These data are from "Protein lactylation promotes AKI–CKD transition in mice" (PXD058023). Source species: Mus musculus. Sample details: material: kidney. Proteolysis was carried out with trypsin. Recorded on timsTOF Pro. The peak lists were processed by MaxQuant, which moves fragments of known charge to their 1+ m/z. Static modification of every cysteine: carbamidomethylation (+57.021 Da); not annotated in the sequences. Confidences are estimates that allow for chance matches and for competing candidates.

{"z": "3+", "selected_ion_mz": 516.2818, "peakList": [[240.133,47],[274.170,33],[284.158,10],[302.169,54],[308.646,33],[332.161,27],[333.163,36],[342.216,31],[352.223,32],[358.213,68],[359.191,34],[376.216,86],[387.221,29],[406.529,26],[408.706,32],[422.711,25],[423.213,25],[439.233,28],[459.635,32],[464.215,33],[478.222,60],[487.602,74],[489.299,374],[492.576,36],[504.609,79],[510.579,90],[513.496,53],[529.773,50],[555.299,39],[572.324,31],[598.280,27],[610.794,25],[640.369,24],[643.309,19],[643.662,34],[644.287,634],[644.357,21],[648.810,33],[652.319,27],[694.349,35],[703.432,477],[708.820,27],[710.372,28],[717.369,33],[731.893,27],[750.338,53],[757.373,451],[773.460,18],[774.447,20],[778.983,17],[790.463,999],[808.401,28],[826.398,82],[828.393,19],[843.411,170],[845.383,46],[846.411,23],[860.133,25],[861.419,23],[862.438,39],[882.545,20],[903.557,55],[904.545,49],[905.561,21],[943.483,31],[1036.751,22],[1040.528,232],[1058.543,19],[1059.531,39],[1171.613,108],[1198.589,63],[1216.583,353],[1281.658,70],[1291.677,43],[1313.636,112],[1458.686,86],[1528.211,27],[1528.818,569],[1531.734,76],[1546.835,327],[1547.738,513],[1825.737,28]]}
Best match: KQEEELSK(hib)LQTK
Confidence: 0.40
Alternative assignments: something unlisted (0.60)
Observed mass: 1545.824 Da
Ions assigned: 376.216 (y3) | 489.299 (y4) | 703.432 (y5) | 352.223 (y5++) | 790.463 (y6) | 903.557 (y7) | 644.287 (b5) | 757.373 (b6) | 422.711 (b7++) | 1058.543 (b8) | 529.773 (b8++) | 1171.613 (b9) | 359.191 (y3-NH3) | 387.221 (y6-NH3++) | 572.324 (y9-H2O++) | 240.133 (b2-NH3) | 826.398 (b7-H2O) | 1040.528 (b8-H2O) | 1281.658 (b10-H2O) | 358.213 (a3) | 1546.835 (parent) | 284.158 (int SK(hib)-H2O) | 302.169 (int SK(hib)) | 423.213 (b7++ M+1)